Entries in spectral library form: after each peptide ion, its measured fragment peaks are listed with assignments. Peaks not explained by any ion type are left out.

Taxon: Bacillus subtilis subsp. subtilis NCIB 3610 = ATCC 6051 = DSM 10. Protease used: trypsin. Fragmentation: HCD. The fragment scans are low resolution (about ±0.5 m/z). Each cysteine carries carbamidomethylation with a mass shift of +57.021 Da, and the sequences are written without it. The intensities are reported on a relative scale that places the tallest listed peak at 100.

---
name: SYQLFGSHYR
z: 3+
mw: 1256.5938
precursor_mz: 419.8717
mass_to_charge: [223.1, 233.1, 251.1, 310.2, 338.1, 383.9, 392.2, 440.2, 475.2, 504.2, 562.1, 619.2, 620.2, 766.3, 767.3]
abundance: [100, 12, 14, 12, 12, 32, 9, 7, 12, 6, 10, 35, 14, 45, 13]
annotation: ["a(2)", "b(2)-18", "b(2)", "y(5)^2", "y(2)", "y(6)^2", "b(7)^2", "y(7)^2", "y(3)", "y(8)^2", "y(4)", "y(5)", "y(5) isotope", "y(6)", "y(6) isotope"]
ID confidence: 99%

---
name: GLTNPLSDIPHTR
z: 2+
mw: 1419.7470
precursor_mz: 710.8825
mass_to_charge: [244.2, 276.1, 510.2, 511.2, 518.3, 623.2, 624.2, 683.2, 738.4, 825.4, 893.4, 938.7, 1035.5, 1036.5, 1149.5]
abundance: [30, 27, 100, 26, 35, 74, 21, 16, 22, 55, 27, 29, 79, 41, 16]
annotation: ["a(3)", "y(2)", "y(4)", "y(4) isotope", "y(9)^2", "y(5)", "y(5) isotope", "b(7)", "y(6)", "y(7)", "b(9)-18", "y(8)", "y(9)", "y(9) isotope", "y(10)"]
ID confidence: 99%

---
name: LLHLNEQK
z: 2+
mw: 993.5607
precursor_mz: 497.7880
mass_to_charge: [227.2, 257.1, 258.2, 275.2, 346.2, 347.2, 364.2, 365.1, 384.8, 386.2, 404.2, 441.4, 449.3, 477.3, 501.1, 518.2, 519.3, 591.2, 631.2, 632.3, 768.3, 769.3, 848.3, 881.5]
abundance: [6, 11, 16, 12, 9, 9, 32, 7, 100, 5, 4, 20, 3, 7, 5, 18, 3, 4, 35, 6, 32, 11, 3, 4]
annotation: ["b(2)", "y(2)-18", "y(2)-17", "y(2)", "b(3)-18", "b(3)-17", "b(3)", "b(3) isotope", "y(6)^2", "y(3)-18", "y(3)", "y(7)^2", "a(4)", "b(4)", "y(4)-17", "y(4)", "y(4) isotope", "b(5)", "y(5)", "y(5) isotope", "y(6)", "y(6) isotope", "b(7)", "y(7)"]
ID confidence: 99%

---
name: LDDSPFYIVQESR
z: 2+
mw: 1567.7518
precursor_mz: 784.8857
mass_to_charge: [201.1, 229.2, 262.1, 344.1, 391.2, 431.1, 519.2, 520.2, 618.2, 731.2, 894.4, 1041.4, 1138.6]
abundance: [26, 54, 64, 48, 19, 22, 55, 24, 100, 67, 54, 22, 63]
annotation: ["a(2)", "b(2)", "y(2)", "b(3)", "y(3)", "b(4)", "y(4)", "y(4) isotope", "y(5)", "y(6)", "y(7)", "y(8)", "y(9)"]
ID confidence: 99%